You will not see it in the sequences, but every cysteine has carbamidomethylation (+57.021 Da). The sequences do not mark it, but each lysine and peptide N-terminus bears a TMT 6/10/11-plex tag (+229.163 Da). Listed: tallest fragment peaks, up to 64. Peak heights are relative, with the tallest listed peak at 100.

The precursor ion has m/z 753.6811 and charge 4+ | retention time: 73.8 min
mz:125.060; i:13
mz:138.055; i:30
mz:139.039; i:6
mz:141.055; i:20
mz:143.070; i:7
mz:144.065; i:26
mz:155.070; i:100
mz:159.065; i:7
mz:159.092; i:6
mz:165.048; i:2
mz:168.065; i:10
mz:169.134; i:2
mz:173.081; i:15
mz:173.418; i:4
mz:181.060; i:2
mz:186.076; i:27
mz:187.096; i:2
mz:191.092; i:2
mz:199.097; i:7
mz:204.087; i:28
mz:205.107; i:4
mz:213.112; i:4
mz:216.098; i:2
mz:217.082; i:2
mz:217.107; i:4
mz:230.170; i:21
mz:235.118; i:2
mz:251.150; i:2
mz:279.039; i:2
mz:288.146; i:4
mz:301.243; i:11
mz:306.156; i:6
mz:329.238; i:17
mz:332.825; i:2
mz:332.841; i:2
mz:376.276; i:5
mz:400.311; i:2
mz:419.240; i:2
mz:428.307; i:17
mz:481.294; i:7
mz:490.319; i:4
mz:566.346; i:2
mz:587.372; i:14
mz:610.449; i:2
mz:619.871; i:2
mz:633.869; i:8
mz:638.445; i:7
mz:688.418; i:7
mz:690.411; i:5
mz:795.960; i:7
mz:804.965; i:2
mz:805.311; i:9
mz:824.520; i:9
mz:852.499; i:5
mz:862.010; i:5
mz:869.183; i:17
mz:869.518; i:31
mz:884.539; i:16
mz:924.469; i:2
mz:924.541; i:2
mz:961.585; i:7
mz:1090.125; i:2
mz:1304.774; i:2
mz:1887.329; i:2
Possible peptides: {"VVPLWHPAHLQTLPVTPNK + O-linked sugar of composition HexNAc2 (+406.159 Da) (site open)": 0.90}
Peak annotations:
138.06	HexNAc fragment
144.07	HexNAc fragment
159.09	immonium W
168.07	HexNAc-2H2O
186.08	HexNAc-H2O
204.09	HexNAc
230.17	cleaved tag
235.12	internal HP
251.15	internal HL
301.24	a1+
306.16	internal HPA
329.24	b1+
376.28	y1+
400.31	a2+
419.24	internal PAHL
428.31	b2+
481.29	b6++
490.32	y2+
587.37	y3+
610.45	a4+
633.87	b9++
638.45	b4+
688.42	y4+
690.41	b10++
795.96	b12-H2O++
804.97	b12++
824.52	b5+
852.50	b13-H2O++
869.18	Y0+++
869.52	Y0+++ isotope
884.54	y6+
961.59	b6+

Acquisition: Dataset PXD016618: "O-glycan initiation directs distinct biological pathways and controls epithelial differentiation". Species: Homo sapiens. The digestion used trypsin.